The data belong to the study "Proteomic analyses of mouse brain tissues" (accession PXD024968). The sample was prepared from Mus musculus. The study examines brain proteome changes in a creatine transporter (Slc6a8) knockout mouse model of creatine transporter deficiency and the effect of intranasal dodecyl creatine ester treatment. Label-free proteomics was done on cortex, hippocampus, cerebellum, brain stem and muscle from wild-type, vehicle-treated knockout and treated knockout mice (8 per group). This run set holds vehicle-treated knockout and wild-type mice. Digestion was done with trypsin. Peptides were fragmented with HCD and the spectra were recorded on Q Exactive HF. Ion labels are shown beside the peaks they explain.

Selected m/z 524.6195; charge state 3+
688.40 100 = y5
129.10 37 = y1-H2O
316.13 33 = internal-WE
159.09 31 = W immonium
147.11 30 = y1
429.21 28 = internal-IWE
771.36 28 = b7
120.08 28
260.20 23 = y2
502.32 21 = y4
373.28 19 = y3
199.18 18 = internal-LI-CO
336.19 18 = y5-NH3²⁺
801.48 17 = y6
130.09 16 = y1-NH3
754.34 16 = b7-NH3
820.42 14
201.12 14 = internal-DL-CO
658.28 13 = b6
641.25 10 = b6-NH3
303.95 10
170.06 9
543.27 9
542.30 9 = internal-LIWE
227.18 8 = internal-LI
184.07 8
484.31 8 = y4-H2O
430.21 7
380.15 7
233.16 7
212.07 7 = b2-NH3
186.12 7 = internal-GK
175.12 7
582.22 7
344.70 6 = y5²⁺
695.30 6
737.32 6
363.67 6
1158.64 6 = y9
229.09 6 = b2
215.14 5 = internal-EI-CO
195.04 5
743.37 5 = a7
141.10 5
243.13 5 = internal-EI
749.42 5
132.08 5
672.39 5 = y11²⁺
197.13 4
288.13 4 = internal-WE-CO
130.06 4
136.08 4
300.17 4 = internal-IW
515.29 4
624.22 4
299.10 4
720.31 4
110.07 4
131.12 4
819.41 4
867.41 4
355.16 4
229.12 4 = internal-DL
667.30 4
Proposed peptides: {"NNGKEDLIWEILK": "99%"}
Elemental formula: C71H114N18O22
Calculated monoisotopic mass: 1570.8355 Da
Explained intensity: 73%
Cleavages seen: 9 of 12
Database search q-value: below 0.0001
Taxon: Mus musculus
Residues whose order the peaks leave open: G3-K4, E5-D6